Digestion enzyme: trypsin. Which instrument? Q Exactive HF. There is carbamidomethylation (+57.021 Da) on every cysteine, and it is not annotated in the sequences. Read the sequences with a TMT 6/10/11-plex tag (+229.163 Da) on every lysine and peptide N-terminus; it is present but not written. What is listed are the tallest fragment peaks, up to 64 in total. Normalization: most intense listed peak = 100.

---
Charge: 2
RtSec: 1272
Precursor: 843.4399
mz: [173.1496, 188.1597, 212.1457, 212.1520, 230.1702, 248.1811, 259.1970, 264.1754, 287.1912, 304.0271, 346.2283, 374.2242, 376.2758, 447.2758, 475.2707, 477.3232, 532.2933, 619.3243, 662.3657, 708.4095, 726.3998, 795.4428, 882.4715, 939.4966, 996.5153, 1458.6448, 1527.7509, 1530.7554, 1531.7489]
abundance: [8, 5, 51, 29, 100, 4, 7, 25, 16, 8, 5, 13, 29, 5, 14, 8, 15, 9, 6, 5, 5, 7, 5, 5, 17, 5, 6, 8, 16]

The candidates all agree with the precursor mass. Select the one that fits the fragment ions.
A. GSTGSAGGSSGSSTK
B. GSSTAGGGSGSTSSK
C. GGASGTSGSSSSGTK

Select A (GSTGSAGGSSGSSTK).

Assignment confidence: 99%
Peaks accounted for:
y1 376.28
y2 477.32
y5 708.41
y6 795.44
y7 882.47
y8 939.50
y9 996.52
b1 287.19
b2 374.22
b3 475.27
b4 532.29
b5 619.32
a1 259.20
a2 346.23
a3 447.28
cleaved tag 230.17